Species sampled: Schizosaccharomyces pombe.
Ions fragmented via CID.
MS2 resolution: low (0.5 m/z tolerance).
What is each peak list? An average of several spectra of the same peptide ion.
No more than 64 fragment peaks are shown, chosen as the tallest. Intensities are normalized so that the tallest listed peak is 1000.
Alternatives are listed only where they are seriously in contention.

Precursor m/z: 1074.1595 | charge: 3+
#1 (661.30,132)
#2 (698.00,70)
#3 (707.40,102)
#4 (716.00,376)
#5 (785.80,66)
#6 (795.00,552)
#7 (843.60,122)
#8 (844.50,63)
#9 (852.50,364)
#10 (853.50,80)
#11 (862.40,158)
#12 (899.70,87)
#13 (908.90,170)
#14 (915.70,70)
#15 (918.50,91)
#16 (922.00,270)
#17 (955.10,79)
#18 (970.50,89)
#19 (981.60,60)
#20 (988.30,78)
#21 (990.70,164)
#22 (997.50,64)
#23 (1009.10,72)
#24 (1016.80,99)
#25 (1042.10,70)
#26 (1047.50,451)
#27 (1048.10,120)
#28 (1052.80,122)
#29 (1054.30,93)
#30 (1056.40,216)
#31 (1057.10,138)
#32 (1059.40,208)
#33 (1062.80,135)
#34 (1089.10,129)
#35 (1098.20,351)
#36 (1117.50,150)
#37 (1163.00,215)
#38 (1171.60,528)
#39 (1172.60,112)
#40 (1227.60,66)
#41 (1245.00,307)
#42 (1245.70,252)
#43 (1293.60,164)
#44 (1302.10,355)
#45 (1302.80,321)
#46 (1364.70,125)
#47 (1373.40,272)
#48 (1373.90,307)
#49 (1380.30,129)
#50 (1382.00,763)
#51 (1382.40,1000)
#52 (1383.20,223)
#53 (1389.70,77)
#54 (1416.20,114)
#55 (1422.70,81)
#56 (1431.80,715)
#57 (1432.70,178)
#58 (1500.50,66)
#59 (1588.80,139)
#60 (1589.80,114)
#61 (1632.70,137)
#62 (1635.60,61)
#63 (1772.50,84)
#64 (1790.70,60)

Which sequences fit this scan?
GDSVVC(cam)NFFTNYLDGTPTDFATHSALGGTR - 0.99

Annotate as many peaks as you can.
1382.40 y25++, 1431.80 y26++, 795.00 y16++, 1171.60 y22++, 1047.50 y20++, 716.00 y14++, 852.50 y17++, 1302.10 y24++, 1098.20 y21++, 1245.00 y23++, 922.00 y25+++, 908.90 y18++, 990.70 y19++, 1117.50 y11, 1588.80 y16, 1632.70 b14, 661.30 y7, 1089.10 y21-H2O++, 843.60 y17-H2O++, 1052.80 b19++, 1416.20 b26++, 1589.80 y16 13C, 970.50 y10, 1422.70 y26-H2O++, 955.10 y26+++, 1500.50 b13-NH3, 785.80 y16-H2O++, 981.60 y19-H2O++, 1790.70 b16